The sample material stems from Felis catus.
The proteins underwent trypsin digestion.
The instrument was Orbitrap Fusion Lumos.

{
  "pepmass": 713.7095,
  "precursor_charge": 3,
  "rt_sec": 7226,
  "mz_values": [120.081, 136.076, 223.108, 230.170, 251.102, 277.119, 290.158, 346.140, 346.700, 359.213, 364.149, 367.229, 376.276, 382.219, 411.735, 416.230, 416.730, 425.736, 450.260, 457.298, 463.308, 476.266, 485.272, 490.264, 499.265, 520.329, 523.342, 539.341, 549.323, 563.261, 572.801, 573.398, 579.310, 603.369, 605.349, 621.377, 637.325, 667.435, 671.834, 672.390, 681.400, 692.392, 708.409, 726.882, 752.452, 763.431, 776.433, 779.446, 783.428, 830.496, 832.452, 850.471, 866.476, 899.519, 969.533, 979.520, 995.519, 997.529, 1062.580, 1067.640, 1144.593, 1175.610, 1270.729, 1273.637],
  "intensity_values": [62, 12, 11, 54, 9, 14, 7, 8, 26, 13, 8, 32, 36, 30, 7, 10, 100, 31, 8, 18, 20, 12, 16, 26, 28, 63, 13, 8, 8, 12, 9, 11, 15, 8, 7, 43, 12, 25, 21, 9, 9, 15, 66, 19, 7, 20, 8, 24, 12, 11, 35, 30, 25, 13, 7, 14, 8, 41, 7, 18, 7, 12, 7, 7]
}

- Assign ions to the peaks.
    120.08 Imm-F
  230.17 whole tag
  277.12 internal FE
  290.16 b3²⁺
  346.14 internal FES-H2O
  346.70 b4²⁺
  364.15 internal FES
  367.23 b1
  376.28 y1
  382.22 b5²⁺
  416.73 b6-H2O²⁺
  425.74 b6²⁺
  463.31 y2
  490.26 b7-H2O²⁺
  499.27 b7²⁺
  520.33 y3
  572.80 b8²⁺
  579.31 b3
  603.37 y4-H2O
  621.38 y4
  637.33 b9²⁺
  671.83 b10-H2O²⁺
  692.39 b4
  708.41 y5
  763.43 b5
  779.45 y6
  832.45 b6-H2O
  866.48 y7
  969.53 a7
  979.52 b7-H2O
  995.52 y8
  997.53 b7
  1144.59 b8
  1273.64 b9

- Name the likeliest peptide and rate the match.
  - (tmt)-HPDLASFFESASTGSK(tmt)	very strong, 99%